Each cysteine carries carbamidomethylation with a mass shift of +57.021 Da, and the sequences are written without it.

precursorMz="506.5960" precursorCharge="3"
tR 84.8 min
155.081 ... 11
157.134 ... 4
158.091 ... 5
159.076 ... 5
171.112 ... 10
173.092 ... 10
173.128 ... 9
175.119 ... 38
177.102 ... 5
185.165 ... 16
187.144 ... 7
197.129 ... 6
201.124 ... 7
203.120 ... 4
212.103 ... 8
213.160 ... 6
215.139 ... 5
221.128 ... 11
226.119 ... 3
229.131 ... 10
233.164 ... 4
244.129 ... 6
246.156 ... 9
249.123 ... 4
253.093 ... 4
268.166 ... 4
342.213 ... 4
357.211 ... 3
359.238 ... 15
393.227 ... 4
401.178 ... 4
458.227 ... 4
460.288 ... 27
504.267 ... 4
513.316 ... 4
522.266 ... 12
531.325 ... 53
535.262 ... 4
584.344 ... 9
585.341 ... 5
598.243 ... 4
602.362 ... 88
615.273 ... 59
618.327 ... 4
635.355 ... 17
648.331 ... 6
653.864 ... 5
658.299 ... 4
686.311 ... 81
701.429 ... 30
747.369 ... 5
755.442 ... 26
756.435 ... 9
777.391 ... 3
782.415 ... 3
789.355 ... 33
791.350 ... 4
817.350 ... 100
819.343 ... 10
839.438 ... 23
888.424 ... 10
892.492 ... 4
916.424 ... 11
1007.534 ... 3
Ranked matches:
  RDEVDAMVAATLAR: confident, 99%
Bond coverage: 10 of 13; Protein: 3-oxoacyl-(Acyl-carrier-protein) reductase (3-ketoacyl-acyl carrier protein reductase) (fabG, Q1LIU7); Residues: 66-79; Organism: Cupriavidus metallidurans; Precursor neutral mass: 1516.766 Da; Residues whose order the peaks leave open: R1-E3, V4-D5
Peak labels:
internal-AT-H2O 155.081
y1-NH3 158.091
internal-VA 171.112
internal-AT 173.092
y1 175.119
internal-TL-CO 187.144
internal-TL-H2O 197.129
internal-TL 215.139
internal-AAT-H2O 226.119
y2-NH3 229.131
internal-AAT 244.129
y2 246.156
y3-NH3 342.213
internal-AATL 357.211
y3 359.238
b3 401.178
y4 460.288
y5-H2O 513.316
y5 531.325
y6-NH3 585.341
b5-NH3 598.243
y6 602.362
b5 615.273
b6 686.311
y7 701.429
a7 789.355
b7 817.350
a8 888.424
b8 916.424

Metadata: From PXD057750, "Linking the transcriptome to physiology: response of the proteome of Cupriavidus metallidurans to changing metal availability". The sample originates from Cupriavidus metallidurans CH34. Experimental condition: medium: Tris-buffered mineral salt medium with sodium gluconate. Cleavage enzyme: trypsin. Data were collected with HCD fragmentation on Orbitrap Exploris 480.